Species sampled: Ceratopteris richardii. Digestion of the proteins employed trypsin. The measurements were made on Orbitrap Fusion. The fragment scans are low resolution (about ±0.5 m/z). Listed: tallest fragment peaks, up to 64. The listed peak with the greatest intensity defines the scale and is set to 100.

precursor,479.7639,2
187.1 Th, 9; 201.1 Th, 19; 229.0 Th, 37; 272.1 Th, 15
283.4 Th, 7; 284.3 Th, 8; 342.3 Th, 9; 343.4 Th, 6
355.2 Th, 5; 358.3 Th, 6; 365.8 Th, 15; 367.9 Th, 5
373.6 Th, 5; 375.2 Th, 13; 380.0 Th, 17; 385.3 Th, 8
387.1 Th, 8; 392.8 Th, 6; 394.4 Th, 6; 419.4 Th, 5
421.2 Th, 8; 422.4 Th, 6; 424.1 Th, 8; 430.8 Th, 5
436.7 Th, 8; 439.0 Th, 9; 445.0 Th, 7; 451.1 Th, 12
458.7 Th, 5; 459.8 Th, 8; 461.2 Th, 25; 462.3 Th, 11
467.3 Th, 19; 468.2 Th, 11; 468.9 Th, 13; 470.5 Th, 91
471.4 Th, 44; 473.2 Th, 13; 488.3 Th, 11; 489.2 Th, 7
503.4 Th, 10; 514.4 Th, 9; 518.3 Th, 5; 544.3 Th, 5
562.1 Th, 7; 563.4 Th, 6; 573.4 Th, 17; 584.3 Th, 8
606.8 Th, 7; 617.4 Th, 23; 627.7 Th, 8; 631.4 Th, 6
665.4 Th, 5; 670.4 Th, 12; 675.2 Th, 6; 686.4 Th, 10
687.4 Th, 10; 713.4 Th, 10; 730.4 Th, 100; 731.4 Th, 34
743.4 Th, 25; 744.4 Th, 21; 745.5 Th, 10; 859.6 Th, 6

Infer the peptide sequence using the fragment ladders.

With a charge of 2+, the precursor at m/z 479.7639 amounts to 957.513 Da as a neutral molecule.

From the C-terminus, the y series, with water plus one proton (19.018) as its origin:
y ion 375.2: +356.2 = a gap that this step does not resolve
y ion 488.3: +113.1 = L/I
y ion 617.4: +129.1 = E
y ion 730.4: +113.0 = L/I
y ion 859.6: +129.2 = E
Interval from the last y ion to the full peptide (MH+): 98.9 = V

Take a proton (1.007) as the start and read the b series from the N-terminus:
b2 229.0: +228.0 = a mass that would fit D + L/I, or E + V, or M + P, or N + N
b3 342.3: +113.3 = L/I
b5 584.3: +242.0 = a mass that would fit E + L/I, or K/Q + N
b6 713.4: +129.1 = E
What is left from the last b ion to MH+ less water: 227.1 = a mass that would fit A + R, or K/Q + V, or L/I + N

Reading, N- to C-terminus: VELELE<gap 227.1> (unresolved stretches are given as masses). L is written for L/I.

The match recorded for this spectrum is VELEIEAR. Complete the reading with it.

227.1: AR, 227.138 by calculation
The peptide's calculated mass is 957.513 Da.

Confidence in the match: 99%
Identified fragments: 375.2 (y3), 488.3 (y4), 617.4 (y5), 730.4 (y6), 365.8 (y6 2+), 859.6 (y7), 229.0 (b2), 342.3 (b3), 584.3 (b5), 713.4 (b6), 358.3 (y3-NH3), 201.1 (a2), 470.5 (parent-H2O 2+), 731.4 (y6 isotope)